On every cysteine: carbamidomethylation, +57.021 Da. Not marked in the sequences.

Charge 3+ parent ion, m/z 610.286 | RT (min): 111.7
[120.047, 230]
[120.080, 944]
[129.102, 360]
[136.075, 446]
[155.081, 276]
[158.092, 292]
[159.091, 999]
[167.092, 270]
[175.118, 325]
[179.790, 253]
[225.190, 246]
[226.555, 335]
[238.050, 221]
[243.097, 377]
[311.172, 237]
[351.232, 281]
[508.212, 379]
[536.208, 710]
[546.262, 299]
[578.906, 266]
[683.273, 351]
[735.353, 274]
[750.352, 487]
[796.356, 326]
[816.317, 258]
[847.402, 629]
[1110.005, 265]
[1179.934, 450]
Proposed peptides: {"(+26.02)-DEAGHFLWPGFGENAR": "40%", "none of these": "60%"}
Peaks accounted for:
[120.047, 230] = unassigned
[120.080, 944] = imm(F)
[129.102, 360] = unassigned
[136.075, 446] = unassigned
[155.081, 276] = internal PG
[158.092, 292] = y1-17
[159.091, 999] = imm(W)
[167.092, 270] = unassigned
[175.118, 325] = y1
[179.790, 253] = unassigned
[225.190, 246] = unassigned
[226.555, 335] = unassigned
[238.050, 221] = unassigned
[243.097, 377] = a2
[311.172, 237] = unassigned
[351.232, 281] = unassigned
[508.212, 379] = a5
[536.208, 710] = b5
[546.262, 299] = y5
[578.906, 266] = unassigned
[683.273, 351] = b6
[735.353, 274] = y13-18^2+
[750.352, 487] = y7
[796.356, 326] = b7
[816.317, 258] = unassigned
[847.402, 629] = y8
[1110.005, 265] = unassigned
[1179.934, 450] = unassigned

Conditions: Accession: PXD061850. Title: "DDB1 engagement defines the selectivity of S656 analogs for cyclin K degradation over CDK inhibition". The sample was taken from Homo sapiens. Sample details: strain: OCI-AML5; material: cells. Enzymatic digestion was performed using trypsin. MS/MS on Q Exactive HF, fragmentation by HCD.